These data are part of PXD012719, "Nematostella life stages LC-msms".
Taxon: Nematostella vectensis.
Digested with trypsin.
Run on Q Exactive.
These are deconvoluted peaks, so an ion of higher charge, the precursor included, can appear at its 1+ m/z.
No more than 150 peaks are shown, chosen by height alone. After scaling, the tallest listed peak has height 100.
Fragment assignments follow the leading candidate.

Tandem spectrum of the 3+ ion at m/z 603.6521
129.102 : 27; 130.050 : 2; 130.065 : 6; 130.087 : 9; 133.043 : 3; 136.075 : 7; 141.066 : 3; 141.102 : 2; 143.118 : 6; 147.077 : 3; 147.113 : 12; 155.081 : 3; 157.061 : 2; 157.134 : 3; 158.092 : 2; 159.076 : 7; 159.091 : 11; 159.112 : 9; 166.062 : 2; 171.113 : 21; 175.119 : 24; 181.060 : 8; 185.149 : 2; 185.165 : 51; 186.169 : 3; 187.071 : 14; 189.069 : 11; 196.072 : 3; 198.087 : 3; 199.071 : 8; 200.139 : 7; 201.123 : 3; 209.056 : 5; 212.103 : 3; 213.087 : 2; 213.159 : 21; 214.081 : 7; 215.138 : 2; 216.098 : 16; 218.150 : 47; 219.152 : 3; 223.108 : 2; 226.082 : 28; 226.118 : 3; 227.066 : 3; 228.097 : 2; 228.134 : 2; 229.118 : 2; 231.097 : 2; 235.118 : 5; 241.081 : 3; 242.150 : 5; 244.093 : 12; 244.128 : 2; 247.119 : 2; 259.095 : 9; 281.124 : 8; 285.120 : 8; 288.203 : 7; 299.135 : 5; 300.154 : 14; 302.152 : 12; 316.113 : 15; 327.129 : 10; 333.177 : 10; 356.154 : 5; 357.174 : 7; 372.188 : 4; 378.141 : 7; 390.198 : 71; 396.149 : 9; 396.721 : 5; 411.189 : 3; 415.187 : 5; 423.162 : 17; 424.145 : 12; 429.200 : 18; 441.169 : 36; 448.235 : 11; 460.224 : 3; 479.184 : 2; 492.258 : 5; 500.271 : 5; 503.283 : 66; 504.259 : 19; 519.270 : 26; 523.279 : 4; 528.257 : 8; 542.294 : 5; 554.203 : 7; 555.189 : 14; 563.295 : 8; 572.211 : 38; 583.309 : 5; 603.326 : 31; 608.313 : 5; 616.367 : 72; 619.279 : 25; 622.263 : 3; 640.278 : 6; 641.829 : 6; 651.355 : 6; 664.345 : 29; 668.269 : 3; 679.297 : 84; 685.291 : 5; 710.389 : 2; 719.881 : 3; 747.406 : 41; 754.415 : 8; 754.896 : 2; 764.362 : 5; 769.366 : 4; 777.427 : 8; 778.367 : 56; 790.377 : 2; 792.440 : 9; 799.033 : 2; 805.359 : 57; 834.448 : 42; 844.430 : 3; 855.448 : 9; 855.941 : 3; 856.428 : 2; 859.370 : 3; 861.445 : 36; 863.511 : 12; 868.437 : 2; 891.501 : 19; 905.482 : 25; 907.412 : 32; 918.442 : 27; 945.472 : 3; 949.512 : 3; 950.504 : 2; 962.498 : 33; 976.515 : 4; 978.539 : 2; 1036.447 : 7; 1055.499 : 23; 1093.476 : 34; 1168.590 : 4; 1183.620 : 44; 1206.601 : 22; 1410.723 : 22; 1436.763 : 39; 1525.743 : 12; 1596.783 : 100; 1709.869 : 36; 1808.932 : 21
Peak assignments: 175.119: y1; 504.259: y5; 619.279: y6; 805.359: y7; 918.442: y8; 1055.499: y9; 528.257: y9^2+; 1168.590: y10; 1410.723: y12; 1525.743: y13; 1596.783: y14; 1709.869: y15; 855.448: y15^2+; 213.159: b2; 891.501: b8; 158.092: y1-NH3; 790.377: y14-NH3^2+; 185.165: a2; 863.511: a8; 1808.932: precursor; 300.154: int(LAD); 159.091: imm. W; 186.169: a2 13C
First choice: VLADKNIHIWDANGSR (prob. 0.99)
Modifications: none; Molecular formula: C79H125N25O24; Calculated monoisotopic mass: 1807.9329 Da; Precursor error: +0.9 ppm; Intensity explained: 25%; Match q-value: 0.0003; Organism: Nematostella vectensis; Neutral mass: 1807.934 Da; Order not shown by the fragments: K5-N6, A12-S15